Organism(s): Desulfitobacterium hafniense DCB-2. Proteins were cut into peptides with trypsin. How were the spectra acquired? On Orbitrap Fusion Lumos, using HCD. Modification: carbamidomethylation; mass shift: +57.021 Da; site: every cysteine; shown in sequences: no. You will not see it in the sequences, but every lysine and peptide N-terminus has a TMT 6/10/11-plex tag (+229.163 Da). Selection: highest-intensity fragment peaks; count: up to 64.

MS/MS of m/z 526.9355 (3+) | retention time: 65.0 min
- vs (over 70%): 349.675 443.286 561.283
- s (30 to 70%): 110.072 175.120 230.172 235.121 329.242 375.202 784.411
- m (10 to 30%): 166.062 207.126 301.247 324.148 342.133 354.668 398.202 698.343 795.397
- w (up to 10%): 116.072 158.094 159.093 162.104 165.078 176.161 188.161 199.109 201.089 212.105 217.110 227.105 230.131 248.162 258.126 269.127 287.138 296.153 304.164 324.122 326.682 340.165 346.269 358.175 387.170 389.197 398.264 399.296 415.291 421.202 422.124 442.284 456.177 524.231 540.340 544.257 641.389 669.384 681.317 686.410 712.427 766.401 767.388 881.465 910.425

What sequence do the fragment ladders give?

Given a precursor m/z of 526.9355 and a charge of 3+, the neutral mass equals 1577.785 Da.

Series: y; read from: C-terminus; start: water plus a proton (19.018):
y1 175.120: +156.102 = R
y2 304.164: +129.044 = E
y3 375.202: +71.038 = A
y4 561.283: +186.081 = W
y5 698.343: +137.060 = H
y6 795.397: +97.054 = P
y7 910.425: +115.028 = D
How far from the last y ion to MH+? 668.37 = a gap that this step does not resolve

b series read N-terminus first; origin at a proton (1.007):
b1 329.242: +328.235 = V with the terminal +229.16
b2 443.286: +114.044 = N
b3 540.340: +97.054 = P
b4 669.384: +129.044 = E
b5 784.411: +115.027 = D
b6 881.465: +97.054 = P

The sequence assigned to this spectrum is VNPEDPHWAER, and its computed mass is 1577.779 Da.

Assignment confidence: high, 99%
Fragment ions: 175.12 [y1+] | 304.16 [y2+] | 375.20 [y3+] | 561.28 [y4+] | 698.34 [y5+] | 349.68 [y5++] | 795.40 [y6+] | 398.20 [y6++] | 910.43 [y7+] | 329.24 [b1+] | 443.29 [b2+] | 540.34 [b3+] | 669.38 [b4+] | 784.41 [b5+] | 881.47 [b6+] | 158.09 [y1-NH3+] | 287.14 [y2-NH3+] | 358.18 [y3-NH3+] | 544.26 [y4-NH3+] | 681.32 [y5-NH3+] | 389.20 [y6-H2O++] | 766.40 [b5-H2O+] | 767.39 [b5-NH3+] | 301.25 [a1+] | 415.29 [a2+] | 641.39 [a4+] | 199.11 [PE-CO internal] | 201.09 [AE internal] | 207.13 [PH-CO internal] | 212.11 [NP internal] | 227.11 [PE internal] | 230.13 [WA-CO internal] | 235.12 [PH internal] | 258.13 [WA internal] | 296.15 [HW-CO internal] | 324.12 [PED-H2O internal] | 324.15 [HW internal] | 342.13 [PED internal] | 387.17 [WAE internal] | 421.20 [PHW internal] | 456.18 [NPED internal] | 524.23 [HWAE internal] | 110.07 [immonium H] | 159.09 [immonium W] | 230.17 [tag ion]